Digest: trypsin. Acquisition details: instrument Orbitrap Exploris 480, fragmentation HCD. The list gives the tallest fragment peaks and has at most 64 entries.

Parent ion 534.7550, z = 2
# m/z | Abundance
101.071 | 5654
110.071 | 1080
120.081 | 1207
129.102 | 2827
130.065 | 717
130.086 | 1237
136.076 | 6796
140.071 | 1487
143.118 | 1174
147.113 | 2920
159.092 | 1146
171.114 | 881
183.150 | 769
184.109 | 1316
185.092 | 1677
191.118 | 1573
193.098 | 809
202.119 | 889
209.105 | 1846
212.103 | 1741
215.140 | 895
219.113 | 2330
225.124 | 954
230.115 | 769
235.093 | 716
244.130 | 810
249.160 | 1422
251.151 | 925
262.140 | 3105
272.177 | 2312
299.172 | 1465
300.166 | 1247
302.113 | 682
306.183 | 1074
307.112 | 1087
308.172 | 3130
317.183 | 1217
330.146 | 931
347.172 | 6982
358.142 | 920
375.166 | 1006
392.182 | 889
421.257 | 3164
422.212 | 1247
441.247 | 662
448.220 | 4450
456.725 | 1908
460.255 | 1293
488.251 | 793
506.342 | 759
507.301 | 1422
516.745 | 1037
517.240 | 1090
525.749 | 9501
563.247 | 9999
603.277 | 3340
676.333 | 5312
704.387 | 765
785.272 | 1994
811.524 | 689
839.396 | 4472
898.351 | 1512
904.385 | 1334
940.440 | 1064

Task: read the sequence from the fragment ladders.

The neutral mass is 1067.495 Da for the 2+ precursor at m/z 534.7550.

We read the y series from the C-terminus, starting from water plus a proton (19.018):
y1 147.113: +128.095 = K
y2 262.140: +115.027 = D
y3 448.220: +186.080 = W
y4 563.247: +115.027 = D
y5 676.333: +113.086 = L/I
y6 839.396: +163.063 = Y
y7 940.440: +101.044 = T
From the last y ion up to MH+: 128.06 = Q

Matched peptide: QTYIDWDK. Calculated mass: 1067.492 Da. Telling L from I takes more than these masses.

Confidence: 99%
Fragment annotation: 147.113 [y1 +K], 262.140 [y2 +D], 448.220 [y3 +W], 563.247 [y4 +D], 676.333 [y5 +I], 839.396 [y6 +Y], 940.440 [y7 +T], 230.115 [b2 +QT], 129.102 [y1-H2O], 130.086 [y1-NH3], 244.130 [y2-H2O], 212.103 [b2-H2O], 375.166 [b3-H2O], 488.251 [b4-H2O], 603.277 [b5-H2O], 904.385 [b7-H2O], 101.071 [a1], 202.119 [a2], 525.749 [parent-H2O(2+)], 302.113 [int(DW)], 392.182 [int(YID)], 136.076 [imm Y], 159.092 [imm W]